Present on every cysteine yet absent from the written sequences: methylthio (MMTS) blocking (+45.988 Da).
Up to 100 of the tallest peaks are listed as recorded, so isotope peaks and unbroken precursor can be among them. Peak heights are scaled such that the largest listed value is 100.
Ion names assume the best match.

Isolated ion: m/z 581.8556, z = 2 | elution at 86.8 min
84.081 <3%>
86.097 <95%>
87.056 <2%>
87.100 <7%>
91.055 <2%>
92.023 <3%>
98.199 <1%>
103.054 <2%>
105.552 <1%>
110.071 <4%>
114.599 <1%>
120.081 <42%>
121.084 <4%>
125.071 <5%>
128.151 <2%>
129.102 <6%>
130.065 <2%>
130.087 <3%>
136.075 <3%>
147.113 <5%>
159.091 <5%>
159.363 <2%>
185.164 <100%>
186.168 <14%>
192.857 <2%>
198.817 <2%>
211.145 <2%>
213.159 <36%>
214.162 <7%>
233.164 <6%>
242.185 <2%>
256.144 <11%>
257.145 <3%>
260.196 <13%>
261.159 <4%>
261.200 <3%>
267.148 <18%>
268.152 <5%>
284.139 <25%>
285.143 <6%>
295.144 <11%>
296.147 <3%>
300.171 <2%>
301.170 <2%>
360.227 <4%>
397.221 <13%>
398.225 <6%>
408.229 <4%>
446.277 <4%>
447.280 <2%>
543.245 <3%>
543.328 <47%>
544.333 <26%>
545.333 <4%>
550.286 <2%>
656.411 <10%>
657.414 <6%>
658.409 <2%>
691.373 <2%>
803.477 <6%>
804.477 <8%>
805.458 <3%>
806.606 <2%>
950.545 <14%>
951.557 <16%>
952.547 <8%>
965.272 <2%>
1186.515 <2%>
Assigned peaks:
147.113 y(1) +K
260.196 y(2) +L
446.277 y(3) +W
543.328 y(4) +P
656.411 y(5) +L
803.477 y(6) +F
950.545 y(7) +F
213.159 b(2) +VI
360.227 b(3) +F
129.102 y(1)-H2O
130.087 y(1)-NH3
242.185 y(2)-H2O
185.164 a(2)
211.145 int. LP
233.164 int. IF-CO
256.144 int. PW-CO
261.159 int. IF
267.148 int. FF-CO
284.139 int. PW
295.144 int. FF
300.171 int. WL
397.221 int. LPW
408.229 int. IFF
84.081 immonium K-NH3
86.097 immonium L/I
120.081 immonium F
159.091 immonium W
87.100 immonium L/I isotope
121.084 immonium F isotope
186.168 a(2) isotope
214.162 b(2) isotope
257.145 int. PW-CO isotope
261.200 y(2) isotope
268.152 int. FF-CO isotope
285.143 int. PW isotope
296.147 int. FF isotope
398.225 int. LPW isotope
447.280 y(3) isotope
544.333 y(4) isotope
545.333 y(4) 2nd isotope
657.414 y(5) isotope
951.557 y(7) isotope
Best hit: VIFFLPWLK
ID confidence: high
Formula: C63H91N11O10
Precursor error: +1.4 ppm
Share of listed intensity explained: 90%
Cleavages seen: 7 of 8
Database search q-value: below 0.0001
Taxon: Diaphorina citri
Stretches of unproven order: V1-I2

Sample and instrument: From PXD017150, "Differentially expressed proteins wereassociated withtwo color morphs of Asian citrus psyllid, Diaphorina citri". Sample from Diaphorina citri. The study compares protein profiles of blue and non-blue (gray and yellow) color morphs of the Asian citrus psyllid, which differ in flight capacity and in how efficiently they transmit the Huanglongbing-associated bacterium. It also asks how infection with that bacterium changes the abundance of immunity-related proteins in each morph. Protein cleavage by trypsin. The peptides were measured on Q Exactive.